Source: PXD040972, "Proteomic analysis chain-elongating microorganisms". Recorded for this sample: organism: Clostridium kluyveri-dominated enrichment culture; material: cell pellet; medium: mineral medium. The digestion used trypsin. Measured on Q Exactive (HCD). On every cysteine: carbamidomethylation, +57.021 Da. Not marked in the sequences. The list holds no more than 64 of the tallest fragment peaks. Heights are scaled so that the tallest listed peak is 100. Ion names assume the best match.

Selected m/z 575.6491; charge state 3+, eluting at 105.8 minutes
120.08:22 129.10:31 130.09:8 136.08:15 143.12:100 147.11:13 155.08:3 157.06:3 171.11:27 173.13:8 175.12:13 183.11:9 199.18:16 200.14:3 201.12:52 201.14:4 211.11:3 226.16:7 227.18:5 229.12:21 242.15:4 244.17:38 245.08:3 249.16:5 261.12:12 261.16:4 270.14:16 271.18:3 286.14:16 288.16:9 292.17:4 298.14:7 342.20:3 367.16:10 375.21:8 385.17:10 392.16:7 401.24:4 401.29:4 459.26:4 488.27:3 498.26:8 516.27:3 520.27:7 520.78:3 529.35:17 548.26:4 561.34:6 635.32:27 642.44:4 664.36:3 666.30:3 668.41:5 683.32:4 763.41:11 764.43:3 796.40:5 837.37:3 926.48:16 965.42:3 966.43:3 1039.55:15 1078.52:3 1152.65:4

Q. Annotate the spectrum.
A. 129.10 -> y1-H2O+; 130.09 -> y1-NH3+; 136.08 -> imm. Y; 143.12 -> a2+; 147.11 -> y1+; 171.11 -> b2+; 173.13 -> LS-CO internal; 183.11 -> LS-H2O internal; 199.18 -> IL-CO internal; 201.12 -> LS internal; 226.16 -> y2-H2O+; 227.18 -> IL internal; 229.12 -> LD internal; 244.17 -> y2+; 261.12 -> y4-NH3++; 270.14 -> LSS-H2O internal; 286.14 -> b3+; 288.16 -> LSS internal; 292.17 -> YK internal; 342.20 -> LDL internal; 375.21 -> y3+; 392.16 -> PYM internal; 401.24 -> LSSI internal; 635.32 -> y5+; 763.41 -> y6+; 926.48 -> y7+; 1152.65 -> y9+

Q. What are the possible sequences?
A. GLDLSSILYKPYMPK
Est. probability: 99%

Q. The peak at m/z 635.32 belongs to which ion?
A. m/z 635.32 = y5+; the last 5 residues (PYMPK), charge 1+.

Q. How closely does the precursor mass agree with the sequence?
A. Error +2.1 ppm vs. calculated m/z 575.6479.

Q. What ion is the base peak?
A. The signal at m/z 143.12 is annotated a2+: the first 2 residues (GL), charge 1+, minus CO.